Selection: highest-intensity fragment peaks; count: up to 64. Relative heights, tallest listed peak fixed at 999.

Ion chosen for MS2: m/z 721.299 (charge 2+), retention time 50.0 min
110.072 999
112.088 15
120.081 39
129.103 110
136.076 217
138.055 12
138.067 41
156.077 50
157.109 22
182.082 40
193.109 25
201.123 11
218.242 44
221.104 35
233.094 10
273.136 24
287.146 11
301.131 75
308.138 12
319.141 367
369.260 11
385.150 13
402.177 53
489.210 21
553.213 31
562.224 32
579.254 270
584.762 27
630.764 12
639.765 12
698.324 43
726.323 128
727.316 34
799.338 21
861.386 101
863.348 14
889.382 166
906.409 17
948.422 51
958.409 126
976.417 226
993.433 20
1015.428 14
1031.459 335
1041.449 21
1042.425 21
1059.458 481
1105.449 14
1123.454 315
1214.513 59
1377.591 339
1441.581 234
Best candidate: RYGSDFYSM[+15.9949]HY (99%)
Formula: C65H84N16O20S
Monoisotopic mass: 1440.5769 Da
Bonds covered: 6 of 10
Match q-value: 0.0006
Stretches of unproven order: R1-D5
Peak identities:
mz,ion
182.082,y1
319.141,y2
553.213,y4
863.348,y6
579.254,b5
726.323,b6
889.382,b7
976.417,b8
1123.454,b9
562.224,b9^2+
630.764,b10^2+
301.131,y2-H2O
402.177,y3-CH4SO
489.210,y4-CH4SO
799.338,y6-CH4SO
958.409,b8-H2O
1059.458,b9-CH4SO
1105.449,b9-H2O
698.324,a6
861.386,a7
948.422,a8
1441.581,p
110.072,imm. H
112.088,imm. R-NH3
120.081,imm. F
136.076,imm. Y

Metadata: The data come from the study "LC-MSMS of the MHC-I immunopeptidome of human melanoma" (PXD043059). Sample from Homo sapiens. Sample details: extract: MHC class I immunoprecipitated peptides. Keep in mind that nobody digested this sample with a protease before measuring it. The instrument in this experiment was orbitrap.